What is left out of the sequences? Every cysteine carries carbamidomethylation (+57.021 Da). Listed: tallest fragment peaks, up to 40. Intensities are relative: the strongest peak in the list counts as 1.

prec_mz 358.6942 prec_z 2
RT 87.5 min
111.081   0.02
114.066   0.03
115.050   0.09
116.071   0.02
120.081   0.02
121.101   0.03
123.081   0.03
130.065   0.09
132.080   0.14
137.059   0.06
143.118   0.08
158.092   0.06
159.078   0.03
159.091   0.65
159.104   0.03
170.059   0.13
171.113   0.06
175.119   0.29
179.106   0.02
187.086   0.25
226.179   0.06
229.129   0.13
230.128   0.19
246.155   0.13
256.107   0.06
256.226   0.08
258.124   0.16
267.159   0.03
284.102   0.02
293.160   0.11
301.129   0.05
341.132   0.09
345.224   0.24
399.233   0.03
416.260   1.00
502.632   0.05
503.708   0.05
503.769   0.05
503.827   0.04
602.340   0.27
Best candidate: WAGGGIR
Certainty: medium, 80%
Alternatives: none of these [very low, 20%]
Precursor neutral mass: 715.374 Da
Fragment matches: 159.091 -> imm. W, 175.119 -> y1, 345.224 -> y3, 230.128 -> a2, 258.124 -> b2, 158.092 -> y1-NH3

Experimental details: Species in the dataset: Mycobacterium tuberculosis and Homo sapiens. Sample details: extract: FASP tryptic digest. Protease: trypsin. Fragment spectra were generated by HCD and measured on Q Exactive.